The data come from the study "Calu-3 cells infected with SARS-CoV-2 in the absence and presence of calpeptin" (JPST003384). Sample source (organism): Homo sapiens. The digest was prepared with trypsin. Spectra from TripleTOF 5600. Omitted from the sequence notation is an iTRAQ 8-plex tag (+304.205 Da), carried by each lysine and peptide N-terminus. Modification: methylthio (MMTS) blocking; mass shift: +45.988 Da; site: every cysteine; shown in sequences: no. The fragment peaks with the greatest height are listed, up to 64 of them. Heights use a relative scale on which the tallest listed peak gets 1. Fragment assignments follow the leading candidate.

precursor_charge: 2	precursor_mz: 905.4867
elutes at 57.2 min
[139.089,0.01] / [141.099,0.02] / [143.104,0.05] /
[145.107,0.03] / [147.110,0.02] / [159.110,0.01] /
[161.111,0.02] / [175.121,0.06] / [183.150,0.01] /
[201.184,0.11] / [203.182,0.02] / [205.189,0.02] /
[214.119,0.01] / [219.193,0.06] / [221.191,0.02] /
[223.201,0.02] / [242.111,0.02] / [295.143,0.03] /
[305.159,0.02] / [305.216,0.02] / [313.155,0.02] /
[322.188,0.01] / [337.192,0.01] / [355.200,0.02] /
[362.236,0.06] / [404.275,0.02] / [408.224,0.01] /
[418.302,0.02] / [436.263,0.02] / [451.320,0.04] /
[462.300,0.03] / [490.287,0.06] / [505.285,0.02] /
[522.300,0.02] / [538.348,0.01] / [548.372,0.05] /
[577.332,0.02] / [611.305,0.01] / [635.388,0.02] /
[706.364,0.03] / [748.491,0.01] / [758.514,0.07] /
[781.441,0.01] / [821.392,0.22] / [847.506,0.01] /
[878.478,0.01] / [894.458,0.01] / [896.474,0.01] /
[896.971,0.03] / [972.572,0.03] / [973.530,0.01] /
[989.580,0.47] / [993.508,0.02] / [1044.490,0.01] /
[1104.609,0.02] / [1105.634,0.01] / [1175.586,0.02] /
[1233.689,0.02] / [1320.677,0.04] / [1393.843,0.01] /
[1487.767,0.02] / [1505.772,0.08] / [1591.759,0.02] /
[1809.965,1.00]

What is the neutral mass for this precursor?
Result 1808.959 Da; calc: (m/z − 1.00728) × 2.

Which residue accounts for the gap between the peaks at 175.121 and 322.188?
For a gap of 147.067, the match is phenylalanine (F), with residue mass 147.068.

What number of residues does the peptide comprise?
14 residues in total.

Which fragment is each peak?
175.121 [y_1 +R] | 322.188 [y_2 +F] | 522.300 [y_4 +SL] | 635.388 [y_5 +L] | 989.580 [y_9] | 1104.609 [y_10 +D] | 1320.677 [y_12 +SE] | 362.236 [b_1 +G] | 490.287 [b_2 +Q] | 577.332 [b_3 +S] | 706.364 [b_4 +E] | 821.392 [b_5 +D] | 1175.586 [b_9] | 305.159 [y_2-17] | 505.285 [y_4-17] | 1044.490 [b_8-18] | 462.300 [a_2] | 896.474 [parent-18^2] | 896.971 [parent-17^2] | 1809.965 [parent] | 355.200 [int PGSL]

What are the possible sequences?
GQSEDPGSLLSLFR
ID confidence: confident, 99%